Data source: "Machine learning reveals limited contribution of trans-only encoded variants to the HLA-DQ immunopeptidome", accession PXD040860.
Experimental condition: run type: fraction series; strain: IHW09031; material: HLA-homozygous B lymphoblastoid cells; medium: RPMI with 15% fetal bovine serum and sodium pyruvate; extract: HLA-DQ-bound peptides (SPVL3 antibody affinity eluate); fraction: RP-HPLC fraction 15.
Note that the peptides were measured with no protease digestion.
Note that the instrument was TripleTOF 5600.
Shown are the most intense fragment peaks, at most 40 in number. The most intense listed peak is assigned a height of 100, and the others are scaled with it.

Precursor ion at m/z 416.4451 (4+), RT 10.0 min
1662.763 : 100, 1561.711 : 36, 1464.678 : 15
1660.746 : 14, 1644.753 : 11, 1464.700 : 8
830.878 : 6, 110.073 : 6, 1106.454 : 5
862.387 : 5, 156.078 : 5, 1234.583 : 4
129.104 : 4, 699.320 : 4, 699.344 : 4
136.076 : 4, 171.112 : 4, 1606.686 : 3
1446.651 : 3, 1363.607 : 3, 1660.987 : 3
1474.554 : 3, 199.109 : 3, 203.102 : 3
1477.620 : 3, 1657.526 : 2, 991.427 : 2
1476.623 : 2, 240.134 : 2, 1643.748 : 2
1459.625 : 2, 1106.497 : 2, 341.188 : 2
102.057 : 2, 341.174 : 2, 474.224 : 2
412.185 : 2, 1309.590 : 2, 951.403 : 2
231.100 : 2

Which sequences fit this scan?
TPTEKDEYACRVNH (prob. 0.99)

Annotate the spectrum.
imm. E	102.057
imm. H	110.073
imm. Y	136.076
y1	156.078
a2	171.112
b2	199.109
y10+++	412.185
internal TEKD	474.224
y6	699.344
y7	862.387
y8	991.427
y9	1106.454
y10	1234.583
y11	1363.607
y12-H2O	1446.651
y12	1464.678
y13	1561.711
precursor	1662.763